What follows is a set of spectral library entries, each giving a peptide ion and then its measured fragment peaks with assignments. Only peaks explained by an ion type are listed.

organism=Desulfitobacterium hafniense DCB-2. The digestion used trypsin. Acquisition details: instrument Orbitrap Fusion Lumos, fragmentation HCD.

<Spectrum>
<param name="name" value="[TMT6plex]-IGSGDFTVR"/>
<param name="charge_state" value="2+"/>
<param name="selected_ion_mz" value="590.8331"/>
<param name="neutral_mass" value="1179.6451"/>
<MZ>120.08 158.09 175.12 230.17 257.16 315.26 317.11 343.26 522.31 544.34 659.36 778.43 806.43 838.41 879.48 889.47 907.47</MZ>
<relInt>0.150 0.077 0.302 1.000 0.068 0.205 0.045 0.244 0.312 0.087 0.514 0.048 0.133 0.149 0.056 0.058 0.088</relInt>
<assignment>"F immonium" "y1-NH3" "y1" "cleaved tag" "y2-NH3" "a1" "int GSGD" "b1" "y4" "b4" "b5" "a6" "b6" "y8" "a7" "b7-H2O" "b7"</assignment>
</Spectrum>
Confidence: 0.99